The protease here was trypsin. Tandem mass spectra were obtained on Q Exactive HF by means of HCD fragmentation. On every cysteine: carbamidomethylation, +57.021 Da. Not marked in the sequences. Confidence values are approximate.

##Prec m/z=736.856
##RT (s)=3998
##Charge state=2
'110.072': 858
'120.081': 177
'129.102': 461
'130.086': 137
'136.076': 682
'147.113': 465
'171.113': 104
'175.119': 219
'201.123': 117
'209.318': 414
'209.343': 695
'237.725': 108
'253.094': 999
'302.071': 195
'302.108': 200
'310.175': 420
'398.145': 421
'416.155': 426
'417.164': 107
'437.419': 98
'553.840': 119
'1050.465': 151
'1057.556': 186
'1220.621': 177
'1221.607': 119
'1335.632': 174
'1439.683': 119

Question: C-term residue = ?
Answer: Residue: lysine (K).

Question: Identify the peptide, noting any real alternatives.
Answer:
1. HDYPSYSSLIYK	0.99

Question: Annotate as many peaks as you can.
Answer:
m/z 147.113: y1
m/z 310.175: y2
m/z 1057.556: y9
m/z 1220.621: y10
m/z 1335.632: y11
m/z 253.094: b2
m/z 416.155: b3
m/z 1050.465: b9
m/z 129.102: y1-H2O
m/z 130.086: y1-NH3
m/z 398.145: b3-H2O
m/z 201.123: internal SL
m/z 110.072: imm H
m/z 136.076: imm Y